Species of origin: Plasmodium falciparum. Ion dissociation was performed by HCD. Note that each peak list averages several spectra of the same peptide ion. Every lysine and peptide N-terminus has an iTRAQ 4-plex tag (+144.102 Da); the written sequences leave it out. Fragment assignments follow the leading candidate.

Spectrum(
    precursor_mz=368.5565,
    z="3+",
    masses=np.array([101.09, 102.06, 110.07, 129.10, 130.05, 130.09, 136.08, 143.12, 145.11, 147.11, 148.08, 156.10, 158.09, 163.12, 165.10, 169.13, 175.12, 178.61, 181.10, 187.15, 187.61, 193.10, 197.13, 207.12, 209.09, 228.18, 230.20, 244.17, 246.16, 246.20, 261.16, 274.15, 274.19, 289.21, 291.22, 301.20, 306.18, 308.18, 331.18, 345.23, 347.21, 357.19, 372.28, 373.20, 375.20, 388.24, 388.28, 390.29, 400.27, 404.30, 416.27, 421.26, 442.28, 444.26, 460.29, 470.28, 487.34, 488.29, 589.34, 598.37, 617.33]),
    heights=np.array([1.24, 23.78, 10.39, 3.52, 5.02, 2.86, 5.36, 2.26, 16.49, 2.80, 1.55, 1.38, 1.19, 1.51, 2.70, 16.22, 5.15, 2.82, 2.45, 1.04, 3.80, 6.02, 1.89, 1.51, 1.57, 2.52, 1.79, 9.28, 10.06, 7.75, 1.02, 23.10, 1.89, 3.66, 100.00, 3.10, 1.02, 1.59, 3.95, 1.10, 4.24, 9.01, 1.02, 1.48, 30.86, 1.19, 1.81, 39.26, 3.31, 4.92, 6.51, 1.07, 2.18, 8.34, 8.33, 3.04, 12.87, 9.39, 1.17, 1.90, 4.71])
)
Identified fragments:
- imm(E), 102.06
- tag ion, 145.11
- internal PV-CO, 169.13
- internal PV, 197.13
- y3++, 244.17
- a1, 246.16
- b1, 274.15
- y1-NH3, 274.19
- y1, 291.22
- a2, 347.21
- b2-H2O, 357.19
- y2-H2O, 372.28
- b2, 375.20
- y2, 390.29
- a3, 460.29
- b3-H2O, 470.28
- y3, 487.34
- b3, 488.29
- a4, 589.34
- y4-H2O, 598.37
- b4, 617.33
Candidate: ETLEPVK - near certain
Chemical formula: C44[13C]6H86N10[15N]2O15 | Cleavages seen: 6 of 6